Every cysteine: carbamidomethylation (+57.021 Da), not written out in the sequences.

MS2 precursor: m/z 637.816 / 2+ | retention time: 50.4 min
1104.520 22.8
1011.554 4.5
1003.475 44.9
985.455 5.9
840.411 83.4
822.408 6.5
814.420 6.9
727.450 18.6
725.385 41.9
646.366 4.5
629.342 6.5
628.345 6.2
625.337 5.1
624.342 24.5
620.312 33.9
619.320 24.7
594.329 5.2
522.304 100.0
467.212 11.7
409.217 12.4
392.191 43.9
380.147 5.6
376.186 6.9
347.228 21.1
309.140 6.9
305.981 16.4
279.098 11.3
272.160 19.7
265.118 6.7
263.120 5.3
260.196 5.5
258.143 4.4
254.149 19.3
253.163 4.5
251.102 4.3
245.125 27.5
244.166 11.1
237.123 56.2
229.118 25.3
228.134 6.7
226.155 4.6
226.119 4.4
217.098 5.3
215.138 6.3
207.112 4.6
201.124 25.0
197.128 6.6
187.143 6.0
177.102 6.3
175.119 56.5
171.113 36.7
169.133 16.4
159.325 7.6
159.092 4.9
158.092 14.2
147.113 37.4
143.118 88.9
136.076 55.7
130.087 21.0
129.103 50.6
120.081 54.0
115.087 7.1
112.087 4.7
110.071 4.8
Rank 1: GLTYDTGGYSLK
How sure: 99%
Bond coverage: 7 of 11; Source protein: Probable cytosol aminopeptidase (pepA, Q18BF9); Measured neutral mass: 1273.617 Da
Fragment ions: 129.103 y1-H2O, 130.087 y1-NH3, 136.076 Imm-Y, 143.118 a2, 147.113 y1, 171.113 b2, 187.143 internal LT-CO, 197.128 internal LT-H2O, 201.124 internal SL, 215.138 internal LT, 237.123 internal TY-CO, 244.166 a3, 251.102 internal YS, 254.149 b3-H2O, 260.196 y2, 265.118 internal TY, 272.160 b3, 279.098 internal YD, 347.228 y3, 380.147 internal TYD, 725.385 y7, 840.411 y8, 985.455 y9-H2O, 1003.475 y9, 1104.520 y10

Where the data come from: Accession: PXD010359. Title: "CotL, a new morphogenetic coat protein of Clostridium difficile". Taxonomy: Clostridioides difficile 630. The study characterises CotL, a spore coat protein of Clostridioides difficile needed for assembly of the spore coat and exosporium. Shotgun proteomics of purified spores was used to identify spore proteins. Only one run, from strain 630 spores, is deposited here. The protein sample was treated with trypsin for digestion. Note that the data were acquired on Q Exactive HF with HCD fragmentation.